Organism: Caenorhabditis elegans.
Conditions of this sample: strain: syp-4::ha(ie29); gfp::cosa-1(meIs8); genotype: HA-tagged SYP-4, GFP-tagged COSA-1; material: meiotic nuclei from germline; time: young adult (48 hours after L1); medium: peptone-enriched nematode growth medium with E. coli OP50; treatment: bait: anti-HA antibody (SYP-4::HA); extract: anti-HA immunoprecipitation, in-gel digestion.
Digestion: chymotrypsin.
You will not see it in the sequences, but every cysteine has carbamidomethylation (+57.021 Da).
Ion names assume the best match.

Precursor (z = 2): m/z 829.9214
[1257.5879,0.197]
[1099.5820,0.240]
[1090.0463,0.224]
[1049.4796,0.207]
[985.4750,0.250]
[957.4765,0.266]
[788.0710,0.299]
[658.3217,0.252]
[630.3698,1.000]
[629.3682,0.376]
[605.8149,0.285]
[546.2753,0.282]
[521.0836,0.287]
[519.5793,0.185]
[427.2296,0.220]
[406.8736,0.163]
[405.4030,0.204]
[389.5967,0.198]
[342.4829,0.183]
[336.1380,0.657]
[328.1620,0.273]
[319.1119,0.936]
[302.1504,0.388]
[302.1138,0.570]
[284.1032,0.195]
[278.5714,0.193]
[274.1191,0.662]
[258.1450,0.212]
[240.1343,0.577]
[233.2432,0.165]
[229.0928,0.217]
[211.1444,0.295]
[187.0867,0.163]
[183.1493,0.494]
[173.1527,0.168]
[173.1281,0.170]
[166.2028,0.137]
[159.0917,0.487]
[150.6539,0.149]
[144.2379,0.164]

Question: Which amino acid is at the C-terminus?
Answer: M (methionine).

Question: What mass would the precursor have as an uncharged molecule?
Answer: 1657.828 Da, obtained as 2 × (m/z − 1.00728).

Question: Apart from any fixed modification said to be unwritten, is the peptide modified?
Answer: None to report.

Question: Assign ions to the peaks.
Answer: y2 +WM 336.1380, y4 +PI 546.2753, b2 +DW 302.1138, b5 +EKV 658.3217, b8 +NNV 985.4750, b10^2+ +KP 605.8149, b2-H2O 284.1032, a2 274.1191, a8 957.4765, int VNN 328.1620, int VNNV 427.2296, imm(W) 159.0917

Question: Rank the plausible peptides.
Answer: DWEKVNNVKPIWM (prob. 99%)

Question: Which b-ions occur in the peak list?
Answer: b2, b5, b8 and b10.

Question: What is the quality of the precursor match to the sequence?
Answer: The calculated m/z comes out at 829.9216, for an error of -0.2 ppm.

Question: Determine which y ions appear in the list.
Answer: y2 and y4.